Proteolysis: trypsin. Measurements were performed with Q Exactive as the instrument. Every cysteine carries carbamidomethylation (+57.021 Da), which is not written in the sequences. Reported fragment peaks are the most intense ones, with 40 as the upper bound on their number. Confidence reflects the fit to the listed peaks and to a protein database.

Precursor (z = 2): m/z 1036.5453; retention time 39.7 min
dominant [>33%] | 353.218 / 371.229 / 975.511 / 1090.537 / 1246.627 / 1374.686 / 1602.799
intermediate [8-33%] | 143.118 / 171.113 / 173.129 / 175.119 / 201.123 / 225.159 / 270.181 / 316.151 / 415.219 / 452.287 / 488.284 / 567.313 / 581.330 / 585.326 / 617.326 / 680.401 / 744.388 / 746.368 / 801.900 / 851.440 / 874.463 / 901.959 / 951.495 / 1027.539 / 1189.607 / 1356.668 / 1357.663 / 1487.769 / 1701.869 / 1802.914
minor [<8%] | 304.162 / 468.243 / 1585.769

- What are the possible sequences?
  GLVTVDLQGVDTKEEALER
Posterior probability: 0.99

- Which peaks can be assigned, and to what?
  [(175.119, "y1"), (304.162, "y2"), (488.284, "y4"), (617.326, "y5"), (746.368, "y6"), (874.463, "y7"), (975.511, "y8"), (1090.537, "y9"), (1189.607, "y10"), (1246.627, "y11"), (1374.686, "y12"), (1487.769, "y13"), (744.388, "y13^2"), (1602.799, "y14"), (801.900, "y14^2"), (1701.869, "y15"), (851.440, "y15^2"), (1802.914, "y16"), (901.959, "y16^2"), (951.495, "y17^2"), (171.113, "b2"), (270.181, "b3"), (371.229, "b4"), (585.326, "b6"), (1356.668, "y12-H2O"), (1357.663, "y12-NH3"), (1585.769, "y14-NH3"), (353.218, "b4-H2O"), (452.287, "b5-H2O"), (567.313, "b6-H2O"), (680.401, "b7-H2O"), (143.118, "a2"), (1027.539, "prec-H2O^2"), (173.129, "int(VT-CO)"), (201.123, "int(VT)"), (316.151, "int(TVD)"), (415.219, "int(VTVD)")]

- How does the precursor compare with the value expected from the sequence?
  From the calculated m/z, 1036.5471, an error of -1.8 ppm follows.